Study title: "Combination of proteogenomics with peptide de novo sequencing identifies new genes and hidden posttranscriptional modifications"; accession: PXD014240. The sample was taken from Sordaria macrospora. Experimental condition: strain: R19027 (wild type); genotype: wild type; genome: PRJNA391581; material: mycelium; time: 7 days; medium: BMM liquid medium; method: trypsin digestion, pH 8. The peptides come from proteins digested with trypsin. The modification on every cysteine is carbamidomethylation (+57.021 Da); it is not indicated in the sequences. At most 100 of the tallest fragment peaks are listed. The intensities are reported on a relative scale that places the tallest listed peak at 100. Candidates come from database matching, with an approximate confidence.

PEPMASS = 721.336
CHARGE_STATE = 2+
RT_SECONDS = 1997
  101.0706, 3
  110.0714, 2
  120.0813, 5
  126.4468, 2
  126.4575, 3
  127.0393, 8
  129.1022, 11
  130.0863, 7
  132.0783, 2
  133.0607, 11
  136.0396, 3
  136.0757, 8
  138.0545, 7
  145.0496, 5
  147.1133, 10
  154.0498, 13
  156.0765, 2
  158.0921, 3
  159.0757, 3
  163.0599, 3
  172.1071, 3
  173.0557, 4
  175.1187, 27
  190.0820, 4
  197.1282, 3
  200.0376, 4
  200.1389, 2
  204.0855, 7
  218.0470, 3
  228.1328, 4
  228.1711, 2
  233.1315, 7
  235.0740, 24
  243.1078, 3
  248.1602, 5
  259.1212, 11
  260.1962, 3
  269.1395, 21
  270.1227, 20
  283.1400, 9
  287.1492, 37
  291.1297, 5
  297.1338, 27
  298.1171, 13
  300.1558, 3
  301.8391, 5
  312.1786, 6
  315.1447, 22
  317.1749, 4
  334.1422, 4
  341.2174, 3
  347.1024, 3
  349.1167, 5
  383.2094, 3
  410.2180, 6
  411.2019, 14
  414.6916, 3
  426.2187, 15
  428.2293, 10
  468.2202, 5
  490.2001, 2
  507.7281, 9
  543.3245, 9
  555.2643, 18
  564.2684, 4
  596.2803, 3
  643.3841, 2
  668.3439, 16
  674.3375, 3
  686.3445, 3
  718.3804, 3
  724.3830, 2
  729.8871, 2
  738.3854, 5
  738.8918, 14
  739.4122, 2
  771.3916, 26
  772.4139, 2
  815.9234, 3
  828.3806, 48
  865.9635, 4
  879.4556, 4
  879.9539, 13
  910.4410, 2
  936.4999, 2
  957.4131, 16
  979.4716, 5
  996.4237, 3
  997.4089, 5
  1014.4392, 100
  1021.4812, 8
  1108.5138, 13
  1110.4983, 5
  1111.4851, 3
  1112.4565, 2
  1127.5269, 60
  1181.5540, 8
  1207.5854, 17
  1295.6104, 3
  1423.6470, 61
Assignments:
* 175.1187 = y(1) +R
* 312.1786 = y(2) +H
* 426.2187 = y(3) +N
* 555.2643 = y(4) +E
* 668.3439 = y(5) +L
* 828.3806 = y(6) +C
* 414.6916 = y(6)^2
* 957.4131 = y(7) +E
* 1014.4392 = y(8) +G
* 507.7281 = y(8)^2
* 1127.5269 = y(9) +L
* 564.2684 = y(9)^2
* 315.1447 = b(2) +QW
* 428.2293 = b(3) +L
* 158.0921 = y(1)-17
* 996.4237 = y(8)-18
* 997.4089 = y(8)-17
* 1110.4983 = y(9)-17
* 1295.6104 = y(10)-18
* 297.1338 = b(2)-18
* 298.1171 = b(2)-17
* 410.2180 = b(3)-18
* 411.2019 = b(3)-17
* 468.2202 = b(4)-17
* 596.2803 = b(5)-18
* 101.0706 = a(1)
* 287.1492 = a(2)
* 300.1558 = int. LGE
* 347.1024 = int. GEC
* 110.0714 = imm(H)
Top candidate: QWLGECLENHR
Reliability: 0.99
Mods: only the fixed ones
Chemical formula: C61H92N20O19S
Monoisotopic mass: 1440.6568 Da
Cleavages seen: 9 of 10
Protein match: Heterokaryon incompatibility domain-containing protein (SMACR_08522, A0A8S8ZHQ2)
Measured neutral mass: 1440.657 Da